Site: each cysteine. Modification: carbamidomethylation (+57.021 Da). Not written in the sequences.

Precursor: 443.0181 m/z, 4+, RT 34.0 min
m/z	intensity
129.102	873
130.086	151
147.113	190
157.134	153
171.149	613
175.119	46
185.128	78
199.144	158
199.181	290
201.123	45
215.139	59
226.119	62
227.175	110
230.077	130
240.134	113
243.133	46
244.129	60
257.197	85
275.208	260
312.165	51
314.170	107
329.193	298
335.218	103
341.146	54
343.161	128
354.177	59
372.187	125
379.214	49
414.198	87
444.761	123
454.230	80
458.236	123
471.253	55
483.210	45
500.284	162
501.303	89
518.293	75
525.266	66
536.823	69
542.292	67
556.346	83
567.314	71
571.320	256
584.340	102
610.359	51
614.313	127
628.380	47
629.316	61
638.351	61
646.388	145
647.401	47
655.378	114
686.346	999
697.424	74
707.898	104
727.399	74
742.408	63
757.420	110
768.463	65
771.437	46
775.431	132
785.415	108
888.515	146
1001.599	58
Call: ILKDNLAILEKQDKK
Chance of being right: 0.99
Could also be: n/a
Modifications: none | Molecular formula: C79H141N21O24 | Calculated mass: 1768.0458 Da | Backbone bonds with an ion: 11 of 14 | Protein: Calcium-binding protein 39-like (CAB39L, Q9H9S4) | Position in protein: 20-34 | Species: Homo sapiens | Measured neutral mass: 1768.043 Da | Order not fixed by the main ion series: D4-N5, Q12-D13
Explained peaks: y(1)-H2O = 129.102, y(1)-NH3 = 130.086, y(1) = 147.113, a(2) = 199.181, b(2) = 227.175, y(2)-H2O = 257.197, y(2) = 275.208, int. DNL = 343.161, int. KQD = 372.187, y(6)-H2O++ = 379.214, int. DNLA = 414.198, y(7)++ = 444.761, int. LKDN = 471.253, y(4)-H2O = 500.284, y(8)++ = 501.303, y(4) = 518.293, y(9)++ = 536.823, a(5) = 556.346, b(5)-NH3 = 567.314, b(5) = 584.340, y(5)-H2O = 628.380, y(5) = 646.388, b(6) = 697.424, y(12)++ = 707.898, y(6)-H2O = 757.420, b(7) = 768.463, y(6) = 775.431, y(7) = 888.515, y(8) = 1001.599

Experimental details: The sample was sourced from Homo sapiens. Cleavage enzyme: trypsin. Fragmentation mode: HCD.